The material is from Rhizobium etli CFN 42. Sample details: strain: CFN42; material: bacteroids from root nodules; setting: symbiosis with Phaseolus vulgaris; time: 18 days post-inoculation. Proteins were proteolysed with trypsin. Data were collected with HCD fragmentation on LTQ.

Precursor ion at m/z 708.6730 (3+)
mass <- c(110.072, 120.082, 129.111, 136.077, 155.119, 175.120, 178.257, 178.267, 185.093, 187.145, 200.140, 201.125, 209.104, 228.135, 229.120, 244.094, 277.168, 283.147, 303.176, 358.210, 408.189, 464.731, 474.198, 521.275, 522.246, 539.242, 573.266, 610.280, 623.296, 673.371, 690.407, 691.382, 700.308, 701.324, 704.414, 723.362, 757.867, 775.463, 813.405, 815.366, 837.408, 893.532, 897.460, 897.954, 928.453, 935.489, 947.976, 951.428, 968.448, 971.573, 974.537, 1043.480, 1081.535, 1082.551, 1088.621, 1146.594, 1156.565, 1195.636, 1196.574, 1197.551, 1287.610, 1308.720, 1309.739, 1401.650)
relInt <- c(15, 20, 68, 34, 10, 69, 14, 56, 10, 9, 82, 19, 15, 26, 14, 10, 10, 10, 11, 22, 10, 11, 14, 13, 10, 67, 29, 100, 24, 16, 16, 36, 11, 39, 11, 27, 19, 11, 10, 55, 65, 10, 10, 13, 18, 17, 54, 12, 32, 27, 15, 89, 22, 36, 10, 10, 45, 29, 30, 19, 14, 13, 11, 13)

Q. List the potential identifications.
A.
#1 DRSDVQNIDLMNLAGFC[+57.0215]R - 0.99

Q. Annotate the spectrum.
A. y1 +R 175.120, y4 +GFC[+57.0215] 539.242, y5 +A 610.280, y6 +L 723.362, y7 +N 837.408, y8 +M 968.448, y9 +L 1081.535, b4 474.198, b5 +V 573.266, b6 +Q 701.324, b7 +N 815.366, b7²⁺ 408.189, b8 +I 928.453, b8²⁺ 464.731, b9 +D 1043.480, b9²⁺ 522.246, b10 +L 1156.565, b11 +M 1287.610, b12 +N 1401.650, b13²⁺ +L 757.867, y8-NH3 951.428, internal-VQ-CO 200.140, internal-ID-CO 201.125, internal-VQ 228.135, internal-ID 229.120, immonium F 120.082

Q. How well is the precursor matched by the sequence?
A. The mass error is +3.9 ppm, as the calculated m/z is 708.6702.

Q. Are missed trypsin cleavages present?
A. 1 skipped, after R2.

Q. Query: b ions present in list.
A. b4, b5, b6, b7, b8, b9, b10, b11, b12 and b13.

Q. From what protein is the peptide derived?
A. Hypothetical conserved protein (RHE_CH03545, Q2K4D5), residues 26 to 43.